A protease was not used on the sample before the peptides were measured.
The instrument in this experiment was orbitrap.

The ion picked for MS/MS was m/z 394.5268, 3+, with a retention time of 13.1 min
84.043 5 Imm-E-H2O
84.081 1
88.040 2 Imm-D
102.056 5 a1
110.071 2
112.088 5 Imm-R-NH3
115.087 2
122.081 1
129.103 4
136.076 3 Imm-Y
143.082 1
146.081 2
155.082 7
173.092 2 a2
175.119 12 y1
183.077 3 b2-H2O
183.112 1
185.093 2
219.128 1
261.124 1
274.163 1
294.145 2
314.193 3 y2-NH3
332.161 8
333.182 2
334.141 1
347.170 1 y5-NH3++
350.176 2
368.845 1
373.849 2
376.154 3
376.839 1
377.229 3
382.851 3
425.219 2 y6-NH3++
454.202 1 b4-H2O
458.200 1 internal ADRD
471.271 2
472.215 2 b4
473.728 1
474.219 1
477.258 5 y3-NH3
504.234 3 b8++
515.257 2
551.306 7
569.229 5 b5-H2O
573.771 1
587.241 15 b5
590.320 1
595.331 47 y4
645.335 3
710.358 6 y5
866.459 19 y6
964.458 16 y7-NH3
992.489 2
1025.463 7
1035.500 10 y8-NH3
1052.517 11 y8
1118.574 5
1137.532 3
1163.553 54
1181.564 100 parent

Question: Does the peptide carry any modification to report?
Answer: No, nothing to report.

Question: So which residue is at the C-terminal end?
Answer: Arginine [R].

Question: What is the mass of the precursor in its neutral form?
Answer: Result 1180.559 Da; calc: (m/z − 1.00728) × 3.

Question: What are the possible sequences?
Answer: EADRDTYRR (99%)

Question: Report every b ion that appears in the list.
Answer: b4, b5 and b8.

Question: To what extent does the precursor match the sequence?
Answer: Theoretical m/z 394.5268; mass error +0.1 ppm.